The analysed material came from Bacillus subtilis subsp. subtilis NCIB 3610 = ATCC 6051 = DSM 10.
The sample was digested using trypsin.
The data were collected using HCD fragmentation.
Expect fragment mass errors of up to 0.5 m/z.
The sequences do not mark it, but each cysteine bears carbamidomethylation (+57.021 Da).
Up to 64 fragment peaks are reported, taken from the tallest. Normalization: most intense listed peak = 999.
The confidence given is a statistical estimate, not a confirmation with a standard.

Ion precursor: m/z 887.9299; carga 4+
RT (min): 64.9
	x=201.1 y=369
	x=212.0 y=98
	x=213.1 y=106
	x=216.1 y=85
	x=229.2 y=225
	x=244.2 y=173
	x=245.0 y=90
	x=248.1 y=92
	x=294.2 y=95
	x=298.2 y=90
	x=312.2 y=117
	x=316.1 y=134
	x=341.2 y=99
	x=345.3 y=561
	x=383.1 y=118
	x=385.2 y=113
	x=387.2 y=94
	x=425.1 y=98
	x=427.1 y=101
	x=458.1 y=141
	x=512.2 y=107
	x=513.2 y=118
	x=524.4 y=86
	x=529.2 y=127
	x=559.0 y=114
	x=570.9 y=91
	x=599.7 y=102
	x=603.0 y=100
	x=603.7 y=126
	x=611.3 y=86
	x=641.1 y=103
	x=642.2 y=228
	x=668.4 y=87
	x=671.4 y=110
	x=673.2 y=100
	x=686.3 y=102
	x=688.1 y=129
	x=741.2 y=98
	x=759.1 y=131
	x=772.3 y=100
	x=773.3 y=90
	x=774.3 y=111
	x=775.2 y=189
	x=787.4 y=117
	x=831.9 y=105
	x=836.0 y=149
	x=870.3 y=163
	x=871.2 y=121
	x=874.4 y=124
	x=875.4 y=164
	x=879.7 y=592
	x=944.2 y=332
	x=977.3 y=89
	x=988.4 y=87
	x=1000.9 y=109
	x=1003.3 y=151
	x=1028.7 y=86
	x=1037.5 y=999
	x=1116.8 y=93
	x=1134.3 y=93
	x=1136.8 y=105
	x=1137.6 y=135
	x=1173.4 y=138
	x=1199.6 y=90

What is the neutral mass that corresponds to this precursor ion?
Neutral mass = 4 × (m/z − 1.00728) = 3547.690 Da.

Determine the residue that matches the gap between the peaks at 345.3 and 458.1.
The residue mass of leucine or isoleucine (L/I) is 113.1, which matches the gap of 112.8.

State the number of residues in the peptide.
Peptide length = 31 residues.

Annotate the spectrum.
248.1  y2 +TK
345.3  y3 +P
458.1  y4 +L
977.3  y8
836.0  y14++
879.7  y15++ +S
944.2  y16++ +E
316.1  b3 +DLS
559.0  b5 +DQ
688.1  b6 +E
874.4  b8 +AD
1003.3  b9 +E
1134.3  b10 +M
831.9  b15++
741.2  b7-H2O
201.1  a2

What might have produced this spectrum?
DLSDQEADEMAASIWESVNRPNLYENILPTK
Reliability: 99%

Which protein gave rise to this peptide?
Pantothenate kinase (coaA, P54556), residues 266 to 296.